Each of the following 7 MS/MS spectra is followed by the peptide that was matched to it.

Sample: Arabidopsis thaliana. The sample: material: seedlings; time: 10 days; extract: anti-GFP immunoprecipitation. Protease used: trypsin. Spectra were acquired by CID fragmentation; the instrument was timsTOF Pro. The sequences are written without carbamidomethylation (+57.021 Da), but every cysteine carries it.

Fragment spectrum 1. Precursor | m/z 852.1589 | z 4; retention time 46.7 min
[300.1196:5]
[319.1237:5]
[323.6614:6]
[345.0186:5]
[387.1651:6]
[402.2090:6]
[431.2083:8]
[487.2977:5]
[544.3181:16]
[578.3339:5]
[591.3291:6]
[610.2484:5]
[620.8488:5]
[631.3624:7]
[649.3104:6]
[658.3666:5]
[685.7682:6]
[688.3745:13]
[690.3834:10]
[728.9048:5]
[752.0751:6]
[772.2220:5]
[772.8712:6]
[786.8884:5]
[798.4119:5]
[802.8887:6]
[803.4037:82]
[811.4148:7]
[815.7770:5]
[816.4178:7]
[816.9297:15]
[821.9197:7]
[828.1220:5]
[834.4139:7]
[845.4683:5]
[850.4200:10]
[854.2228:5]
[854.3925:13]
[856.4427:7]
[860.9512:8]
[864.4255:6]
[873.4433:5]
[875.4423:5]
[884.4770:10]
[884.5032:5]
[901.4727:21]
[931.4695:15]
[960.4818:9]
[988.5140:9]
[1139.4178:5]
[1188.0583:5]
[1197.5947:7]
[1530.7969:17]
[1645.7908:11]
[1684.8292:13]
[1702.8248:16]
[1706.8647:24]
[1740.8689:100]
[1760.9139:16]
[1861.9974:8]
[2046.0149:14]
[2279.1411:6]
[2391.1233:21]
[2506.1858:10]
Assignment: DVDVVRSEVDDMALTETGKESNIVDGSGSPGVK
Confidence: strong
Annotation:
[300.1196:5] ?
[319.1237:5] ?
[323.6614:6] ?
[345.0186:5] ?
[387.1651:6] ?
[402.2090:6] y9++
[431.2083:8] ?
[487.2977:5] y5
[544.3181:16] y6
[578.3339:5] ?
[591.3291:6] ?
[610.2484:5] ?
[620.8488:5] ?
[631.3624:7] ?
[649.3104:6] ?
[658.3666:5] ?
[685.7682:6] ?
[688.3745:13] y8
[690.3834:10] ?
[728.9048:5] ?
[752.0751:6] ?
[772.2220:5] ?
[772.8712:6] b14++
[786.8884:5] ?
[798.4119:5] ?
[802.8887:6] ?
[803.4037:82] y9
[811.4148:7] ?
[815.7770:5] ?
[816.4178:7] y17++
[816.9297:15] ?
[821.9197:7] ?
[828.1220:5] ?
[834.4139:7] ?
[845.4683:5] ?
[850.4200:10] ?
[854.2228:5] ?
[854.3925:13] ?
[856.4427:7] ?
[860.9512:8] ?
[864.4255:6] ?
[873.4433:5] ?
[875.4423:5] ?
[884.4770:10] ?
[884.5032:5] ?
[901.4727:21] ?
[931.4695:15] y19++
[960.4818:9] ?
[988.5140:9] ?
[1139.4178:5] ?
[1188.0583:5] ?
[1197.5947:7] ?
[1530.7969:17] y16
[1645.7908:11] b15
[1684.8292:13] ?
[1702.8248:16] ?
[1706.8647:24] ?
[1740.8689:100] ?
[1760.9139:16] y18
[1861.9974:8] ?
[2046.0149:14] y21
[2279.1411:6] ?
[2391.1233:21] b22
[2506.1858:10] y25

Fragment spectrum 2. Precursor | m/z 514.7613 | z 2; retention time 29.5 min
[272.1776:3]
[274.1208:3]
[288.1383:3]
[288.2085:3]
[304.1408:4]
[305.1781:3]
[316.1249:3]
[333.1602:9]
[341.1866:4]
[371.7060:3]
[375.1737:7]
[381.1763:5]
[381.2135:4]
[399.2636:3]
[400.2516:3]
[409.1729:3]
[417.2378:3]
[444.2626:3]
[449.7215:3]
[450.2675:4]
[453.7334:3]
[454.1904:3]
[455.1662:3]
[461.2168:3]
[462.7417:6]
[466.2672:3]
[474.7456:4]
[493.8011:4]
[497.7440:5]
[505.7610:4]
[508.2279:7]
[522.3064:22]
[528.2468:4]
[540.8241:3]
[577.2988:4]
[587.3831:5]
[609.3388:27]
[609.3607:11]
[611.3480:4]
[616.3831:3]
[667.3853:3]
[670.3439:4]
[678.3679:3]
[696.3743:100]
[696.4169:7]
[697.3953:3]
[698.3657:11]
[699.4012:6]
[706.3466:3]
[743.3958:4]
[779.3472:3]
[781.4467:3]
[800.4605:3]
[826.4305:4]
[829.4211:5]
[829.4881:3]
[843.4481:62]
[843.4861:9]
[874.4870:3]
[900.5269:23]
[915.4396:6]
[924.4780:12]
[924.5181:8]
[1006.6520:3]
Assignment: NAFSSAYIR
Confidence: very strong
Annotation:
[272.1776:3] ?
[274.1208:3] ?
[288.1383:3] ?
[288.2085:3] y2
[304.1408:4] ?
[305.1781:3] y5++
[316.1249:3] b3-NH3
[333.1602:9] b3
[341.1866:4] ?
[371.7060:3] ?
[375.1737:7] ?
[381.1763:5] ?
[381.2135:4] ?
[399.2636:3] ?
[400.2516:3] ?
[409.1729:3] ?
[417.2378:3] ?
[444.2626:3] ?
[449.7215:3] ?
[450.2675:4] ?
[453.7334:3] ?
[454.1904:3] ?
[455.1662:3] ?
[461.2168:3] ?
[462.7417:6] ?
[466.2672:3] ?
[474.7456:4] ?
[493.8011:4] ?
[497.7440:5] ?
[505.7610:4] precursor-H2O++
[508.2279:7] ?
[522.3064:22] y4
[528.2468:4] ?
[540.8241:3] ?
[577.2988:4] ?
[587.3831:5] ?
[609.3388:27] y5
[609.3607:11] ?
[611.3480:4] ?
[616.3831:3] ?
[667.3853:3] ?
[670.3439:4] ?
[678.3679:3] y6-H2O
[696.3743:100] y6
[696.4169:7] ?
[697.3953:3] ?
[698.3657:11] ?
[699.4012:6] ?
[706.3466:3] ?
[743.3958:4] ?
[779.3472:3] ?
[781.4467:3] ?
[800.4605:3] ?
[826.4305:4] y7-NH3
[829.4211:5] ?
[829.4881:3] ?
[843.4481:62] y7
[843.4861:9] ?
[874.4870:3] ?
[900.5269:23] ?
[915.4396:6] ?
[924.4780:12] ?
[924.5181:8] ?
[1006.6520:3] ?

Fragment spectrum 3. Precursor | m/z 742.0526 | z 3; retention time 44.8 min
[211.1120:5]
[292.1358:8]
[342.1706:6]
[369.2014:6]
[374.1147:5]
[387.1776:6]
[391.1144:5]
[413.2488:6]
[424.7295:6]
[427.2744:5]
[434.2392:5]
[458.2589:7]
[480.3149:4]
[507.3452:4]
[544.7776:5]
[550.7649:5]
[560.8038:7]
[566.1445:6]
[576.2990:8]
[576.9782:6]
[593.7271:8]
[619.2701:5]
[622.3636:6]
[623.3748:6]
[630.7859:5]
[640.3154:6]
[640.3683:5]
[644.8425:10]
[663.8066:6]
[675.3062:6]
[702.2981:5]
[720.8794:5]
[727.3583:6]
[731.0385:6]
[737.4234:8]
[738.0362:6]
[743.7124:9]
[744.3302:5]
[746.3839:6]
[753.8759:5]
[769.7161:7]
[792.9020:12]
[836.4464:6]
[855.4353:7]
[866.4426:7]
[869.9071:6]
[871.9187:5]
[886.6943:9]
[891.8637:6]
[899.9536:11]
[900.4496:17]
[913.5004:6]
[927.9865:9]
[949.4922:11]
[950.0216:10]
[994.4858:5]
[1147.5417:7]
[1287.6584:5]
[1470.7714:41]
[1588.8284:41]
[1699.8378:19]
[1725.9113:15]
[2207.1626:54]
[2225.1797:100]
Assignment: QVVVVDPEAYTYDEEVIKK
Confidence: strong
Annotation:
[211.1120:5] b2-NH3
[292.1358:8] ?
[342.1706:6] ?
[369.2014:6] ?
[374.1147:5] ?
[387.1776:6] ?
[391.1144:5] ?
[413.2488:6] ?
[424.7295:6] ?
[427.2744:5] ?
[434.2392:5] ?
[458.2589:7] ?
[480.3149:4] ?
[507.3452:4] ?
[544.7776:5] ?
[550.7649:5] ?
[560.8038:7] ?
[566.1445:6] ?
[576.2990:8] ?
[576.9782:6] ?
[593.7271:8] ?
[619.2701:5] ?
[622.3636:6] b6-H2O
[623.3748:6] ?
[630.7859:5] ?
[640.3154:6] ?
[640.3683:5] b6
[644.8425:10] ?
[663.8066:6] ?
[675.3062:6] ?
[702.2981:5] ?
[720.8794:5] ?
[727.3583:6] ?
[731.0385:6] ?
[737.4234:8] b7
[738.0362:6] ?
[743.7124:9] ?
[744.3302:5] ?
[746.3839:6] ?
[753.8759:5] ?
[769.7161:7] ?
[792.9020:12] y13++
[836.4464:6] ?
[855.4353:7] ?
[866.4426:7] ?
[869.9071:6] ?
[871.9187:5] ?
[886.6943:9] ?
[891.8637:6] ?
[899.9536:11] y15++
[900.4496:17] y15++ isotope
[913.5004:6] ?
[927.9865:9] ?
[949.4922:11] y16++
[950.0216:10] ?
[994.4858:5] ?
[1147.5417:7] ?
[1287.6584:5] y10
[1470.7714:41] ?
[1588.8284:41] ?
[1699.8378:19] y14
[1725.9113:15] ?
[2207.1626:54] ?
[2225.1797:100] ?

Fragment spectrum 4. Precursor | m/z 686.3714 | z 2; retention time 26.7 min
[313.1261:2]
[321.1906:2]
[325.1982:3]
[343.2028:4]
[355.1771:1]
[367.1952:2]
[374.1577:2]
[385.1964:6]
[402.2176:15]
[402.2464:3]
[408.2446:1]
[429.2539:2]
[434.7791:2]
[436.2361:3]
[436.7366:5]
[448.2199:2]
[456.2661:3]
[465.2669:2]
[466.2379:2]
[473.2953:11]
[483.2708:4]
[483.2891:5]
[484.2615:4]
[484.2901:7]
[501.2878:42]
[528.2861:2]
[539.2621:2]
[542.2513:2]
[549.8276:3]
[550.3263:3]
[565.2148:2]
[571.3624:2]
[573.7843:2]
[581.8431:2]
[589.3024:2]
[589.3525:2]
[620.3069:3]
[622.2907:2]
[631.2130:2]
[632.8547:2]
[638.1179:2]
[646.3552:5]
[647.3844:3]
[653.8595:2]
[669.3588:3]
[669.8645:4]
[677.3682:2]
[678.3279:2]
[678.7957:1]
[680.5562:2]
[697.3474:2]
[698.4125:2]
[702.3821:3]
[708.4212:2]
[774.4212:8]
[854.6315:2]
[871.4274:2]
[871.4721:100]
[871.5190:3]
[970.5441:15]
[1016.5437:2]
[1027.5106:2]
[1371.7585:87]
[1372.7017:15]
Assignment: WSKVPGAAEASIR
Confidence: strong
Annotation:
[313.1261:2] ?
[321.1906:2] ?
[325.1982:3] ?
[343.2028:4] ?
[355.1771:1] ?
[367.1952:2] ?
[374.1577:2] ?
[385.1964:6] b3-NH3
[402.2176:15] b3
[402.2464:3] ?
[408.2446:1] ?
[429.2539:2] y4-NH3
[434.7791:2] ?
[436.2361:3] y9++
[436.7366:5] ?
[448.2199:2] ?
[456.2661:3] ?
[465.2669:2] ?
[466.2379:2] ?
[473.2953:11] a4
[483.2708:4] b4-H2O
[483.2891:5] ?
[484.2615:4] b4-NH3
[484.2901:7] ?
[501.2878:42] b4
[528.2861:2] ?
[539.2621:2] ?
[542.2513:2] ?
[549.8276:3] y11++
[550.3263:3] y11++ isotope
[565.2148:2] ?
[571.3624:2] ?
[573.7843:2] ?
[581.8431:2] ?
[589.3024:2] ?
[589.3525:2] ?
[620.3069:3] ?
[622.2907:2] ?
[631.2130:2] ?
[632.8547:2] ?
[638.1179:2] ?
[646.3552:5] y6
[647.3844:3] ?
[653.8595:2] ?
[669.3588:3] ?
[669.8645:4] ?
[677.3682:2] precursor-H2O++
[678.3279:2] ?
[678.7957:1] ?
[680.5562:2] ?
[697.3474:2] ?
[698.4125:2] ?
[702.3821:3] ?
[708.4212:2] ?
[774.4212:8] y8
[854.6315:2] ?
[871.4274:2] ?
[871.4721:100] y9
[871.5190:3] ?
[970.5441:15] y10
[1016.5437:2] ?
[1027.5106:2] ?
[1371.7585:87] precursor
[1372.7017:15] ?

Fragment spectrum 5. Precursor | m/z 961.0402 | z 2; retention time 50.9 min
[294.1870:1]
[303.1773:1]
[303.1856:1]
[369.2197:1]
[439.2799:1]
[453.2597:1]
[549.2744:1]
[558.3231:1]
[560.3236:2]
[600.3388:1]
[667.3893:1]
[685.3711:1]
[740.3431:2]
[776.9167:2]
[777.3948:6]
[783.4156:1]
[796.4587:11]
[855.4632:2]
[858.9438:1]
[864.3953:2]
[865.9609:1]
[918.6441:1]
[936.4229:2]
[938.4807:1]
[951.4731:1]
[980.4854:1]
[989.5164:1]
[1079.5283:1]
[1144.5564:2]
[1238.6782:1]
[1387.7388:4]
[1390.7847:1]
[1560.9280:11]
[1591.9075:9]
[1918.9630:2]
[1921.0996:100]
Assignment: TSTAPPLKLVDLPGLDQR
Confidence: strong
Annotation:
[294.1870:1] ?
[303.1773:1] y2
[303.1856:1] ?
[369.2197:1] ?
[439.2799:1] ?
[453.2597:1] ?
[549.2744:1] ?
[558.3231:1] ?
[560.3236:2] ?
[600.3388:1] ?
[667.3893:1] b13++
[685.3711:1] y6
[740.3431:2] ?
[776.9167:2] ?
[777.3948:6] ?
[783.4156:1] ?
[796.4587:11] b8
[855.4632:2] ?
[858.9438:1] ?
[864.3953:2] ?
[865.9609:1] ?
[918.6441:1] ?
[936.4229:2] ?
[938.4807:1] ?
[951.4731:1] ?
[980.4854:1] ?
[989.5164:1] ?
[1079.5283:1] ?
[1144.5564:2] ?
[1238.6782:1] ?
[1387.7388:4] ?
[1390.7847:1] b14
[1560.9280:11] y14
[1591.9075:9] ?
[1918.9630:2] ?
[1921.0996:100] ?

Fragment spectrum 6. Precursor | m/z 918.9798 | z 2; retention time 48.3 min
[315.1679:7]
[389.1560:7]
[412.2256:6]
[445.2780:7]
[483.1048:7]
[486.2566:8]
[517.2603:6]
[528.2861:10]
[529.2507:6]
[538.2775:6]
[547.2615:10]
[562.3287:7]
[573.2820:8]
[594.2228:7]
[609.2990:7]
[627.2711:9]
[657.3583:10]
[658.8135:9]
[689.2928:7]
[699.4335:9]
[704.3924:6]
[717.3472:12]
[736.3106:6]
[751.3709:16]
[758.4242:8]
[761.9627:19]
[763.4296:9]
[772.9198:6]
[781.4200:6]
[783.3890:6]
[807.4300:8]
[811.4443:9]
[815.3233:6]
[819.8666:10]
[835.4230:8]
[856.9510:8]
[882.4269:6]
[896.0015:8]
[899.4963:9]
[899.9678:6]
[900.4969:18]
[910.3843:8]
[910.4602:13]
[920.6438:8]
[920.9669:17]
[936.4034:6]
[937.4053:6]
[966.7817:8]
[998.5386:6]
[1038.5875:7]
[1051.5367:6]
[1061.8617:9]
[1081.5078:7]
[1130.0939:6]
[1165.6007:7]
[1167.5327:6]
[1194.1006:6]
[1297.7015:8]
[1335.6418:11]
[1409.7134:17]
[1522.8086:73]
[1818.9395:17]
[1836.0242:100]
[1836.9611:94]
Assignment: SQVPQISDTLWHLQGK
Confidence: strong
Annotation:
[315.1679:7] b3
[389.1560:7] ?
[412.2256:6] b4
[445.2780:7] y4
[483.1048:7] ?
[486.2566:8] ?
[517.2603:6] ?
[528.2861:10] ?
[529.2507:6] ?
[538.2775:6] ?
[547.2615:10] ?
[562.3287:7] ?
[573.2820:8] ?
[594.2228:7] ?
[609.2990:7] ?
[627.2711:9] ?
[657.3583:10] ?
[658.8135:9] ?
[689.2928:7] ?
[699.4335:9] ?
[704.3924:6] ?
[717.3472:12] ?
[736.3106:6] ?
[751.3709:16] ?
[758.4242:8] ?
[761.9627:19] ?
[763.4296:9] ?
[772.9198:6] ?
[781.4200:6] ?
[783.3890:6] ?
[807.4300:8] ?
[811.4443:9] y14++
[815.3233:6] ?
[819.8666:10] ?
[835.4230:8] ?
[856.9510:8] ?
[882.4269:6] ?
[896.0015:8] ?
[899.4963:9] ?
[899.9678:6] ?
[900.4969:18] ?
[910.3843:8] ?
[910.4602:13] ?
[920.6438:8] ?
[920.9669:17] ?
[936.4034:6] ?
[937.4053:6] ?
[966.7817:8] ?
[998.5386:6] ?
[1038.5875:7] ?
[1051.5367:6] b10-H2O
[1061.8617:9] ?
[1081.5078:7] ?
[1130.0939:6] ?
[1165.6007:7] ?
[1167.5327:6] ?
[1194.1006:6] ?
[1297.7015:8] y11
[1335.6418:11] ?
[1409.7134:17] ?
[1522.8086:73] y13
[1818.9395:17] ?
[1836.0242:100] ?
[1836.9611:94] precursor

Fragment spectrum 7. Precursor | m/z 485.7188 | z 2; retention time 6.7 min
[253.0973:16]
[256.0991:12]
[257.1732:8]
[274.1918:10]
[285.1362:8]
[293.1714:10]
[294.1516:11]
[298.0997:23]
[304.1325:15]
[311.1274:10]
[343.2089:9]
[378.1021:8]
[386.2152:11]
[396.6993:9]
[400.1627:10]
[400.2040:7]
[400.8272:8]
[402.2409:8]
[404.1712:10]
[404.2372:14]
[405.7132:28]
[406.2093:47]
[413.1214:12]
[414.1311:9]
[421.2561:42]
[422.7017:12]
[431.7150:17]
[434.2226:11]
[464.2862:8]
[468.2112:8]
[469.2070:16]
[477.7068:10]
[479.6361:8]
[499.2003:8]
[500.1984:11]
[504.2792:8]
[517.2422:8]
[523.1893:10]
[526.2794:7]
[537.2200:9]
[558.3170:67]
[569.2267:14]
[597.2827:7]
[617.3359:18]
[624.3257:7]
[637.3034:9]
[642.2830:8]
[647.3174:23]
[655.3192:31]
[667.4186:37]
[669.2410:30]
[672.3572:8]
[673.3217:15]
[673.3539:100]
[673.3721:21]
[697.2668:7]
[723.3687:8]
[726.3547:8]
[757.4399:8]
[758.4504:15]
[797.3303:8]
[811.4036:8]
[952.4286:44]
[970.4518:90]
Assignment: CHDHFVR
Confidence: strong
Annotation:
[253.0973:16] ?
[256.0991:12] ?
[257.1732:8] ?
[274.1918:10] y2
[285.1362:8] ?
[293.1714:10] ?
[294.1516:11] ?
[298.0997:23] b2
[304.1325:15] ?
[311.1274:10] ?
[343.2089:9] ?
[378.1021:8] ?
[386.2152:11] ?
[396.6993:9] y6-H2O++
[400.1627:10] internal-DHF
[400.2040:7] ?
[400.8272:8] ?
[402.2409:8] ?
[404.1712:10] ?
[404.2372:14] y3-NH3
[405.7132:28] y6++
[406.2093:47] ?
[413.1214:12] b3
[414.1311:9] ?
[421.2561:42] y3
[422.7017:12] ?
[431.7150:17] ?
[434.2226:11] ?
[464.2862:8] ?
[468.2112:8] ?
[469.2070:16] ?
[477.7068:10] ?
[479.6361:8] ?
[499.2003:8] ?
[500.1984:11] ?
[504.2792:8] ?
[517.2422:8] ?
[523.1893:10] ?
[526.2794:7] ?
[537.2200:9] internal-HDHF
[558.3170:67] y4
[569.2267:14] ?
[597.2827:7] ?
[617.3359:18] ?
[624.3257:7] ?
[637.3034:9] ?
[642.2830:8] ?
[647.3174:23] ?
[655.3192:31] y5-H2O
[667.4186:37] ?
[669.2410:30] ?
[672.3572:8] ?
[673.3217:15] ?
[673.3539:100] y5
[673.3721:21] ?
[697.2668:7] b5
[723.3687:8] ?
[726.3547:8] ?
[757.4399:8] ?
[758.4504:15] ?
[797.3303:8] ?
[811.4036:8] ?
[952.4286:44] ?
[970.4518:90] ?